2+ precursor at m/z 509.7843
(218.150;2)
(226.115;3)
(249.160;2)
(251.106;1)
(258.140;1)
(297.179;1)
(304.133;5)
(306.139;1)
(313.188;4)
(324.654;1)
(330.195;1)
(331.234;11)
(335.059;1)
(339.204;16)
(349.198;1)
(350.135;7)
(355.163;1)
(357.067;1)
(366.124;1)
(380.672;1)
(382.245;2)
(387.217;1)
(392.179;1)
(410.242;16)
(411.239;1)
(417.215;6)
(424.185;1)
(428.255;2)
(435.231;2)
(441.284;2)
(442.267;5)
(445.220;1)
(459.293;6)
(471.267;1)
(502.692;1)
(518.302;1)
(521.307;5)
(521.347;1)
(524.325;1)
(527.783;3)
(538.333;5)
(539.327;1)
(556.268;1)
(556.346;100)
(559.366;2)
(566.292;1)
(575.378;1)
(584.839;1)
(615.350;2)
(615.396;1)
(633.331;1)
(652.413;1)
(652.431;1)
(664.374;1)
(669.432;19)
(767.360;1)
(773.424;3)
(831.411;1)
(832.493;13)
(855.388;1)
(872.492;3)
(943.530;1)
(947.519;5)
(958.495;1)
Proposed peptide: ADYIPQLAK
Conf.: 0.99
Chemical formula: C47H75N11O14
Error: +4.5 ppm
Matched intensity: 70%
Bonds covered: 7 of 8
Source protein: Glutaminase kidney isoform, mitochondrial (GLS, O94925)
Location: 247-255
Cleavage: one end was not made by the enzyme
Stretches of unproven order: A8-K9
Fragment assignments:
(218.150;2) (y2+)
(226.115;3) (?)
(249.160;2) (?)
(251.106;1) (?)
(258.140;1) (?)
(297.179;1) (?)
(304.133;5) (?)
(306.139;1) (?)
(313.188;4) (int. QLA)
(324.654;1) (?)
(330.195;1) (?)
(331.234;11) (y3+)
(335.059;1) (?)
(339.204;16) (int. IPQ)
(349.198;1) (?)
(350.135;7) (b3+)
(355.163;1) (?)
(357.067;1) (?)
(366.124;1) (?)
(380.672;1) (?)
(382.245;2) (?)
(387.217;1) (?)
(392.179;1) (int. DYI)
(410.242;16) (int. PQLA)
(411.239;1) (?)
(417.215;6) (?)
(424.185;1) (?)
(428.255;2) (?)
(435.231;2) (?)
(441.284;2) (y4-H2O+)
(442.267;5) (y4-NH3+)
(445.220;1) (?)
(459.293;6) (y4+)
(471.267;1) (?)
(502.692;1) (?)
(518.302;1) (?)
(521.307;5) (?)
(521.347;1) (?)
(524.325;1) (?)
(527.783;3) (?)
(538.333;5) (?)
(539.327;1) (?)
(556.268;1) (?)
(556.346;100) (y5+)
(559.366;2) (?)
(566.292;1) (?)
(575.378;1) (?)
(584.839;1) (?)
(615.350;2) (?)
(615.396;1) (?)
(633.331;1) (?)
(652.413;1) (?)
(652.431;1) (?)
(664.374;1) (?)
(669.432;19) (y6+)
(767.360;1) (?)
(773.424;3) (?)
(831.411;1) (?)
(832.493;13) (y7+)
(855.388;1) (?)
(872.492;3) (?)
(943.530;1) (?)
(947.519;5) (y8+)
(958.495;1) (?)

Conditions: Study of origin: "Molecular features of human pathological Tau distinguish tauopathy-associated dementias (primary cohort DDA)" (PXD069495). The sample material stems from Homo sapiens. Recorded for this sample: material: cerebral cortex; clinical group: chronic traumatic encephalopathy; extract: sarkosyl-insoluble fraction. Digestion protease: trypsin. The instrument was timsTOF Pro.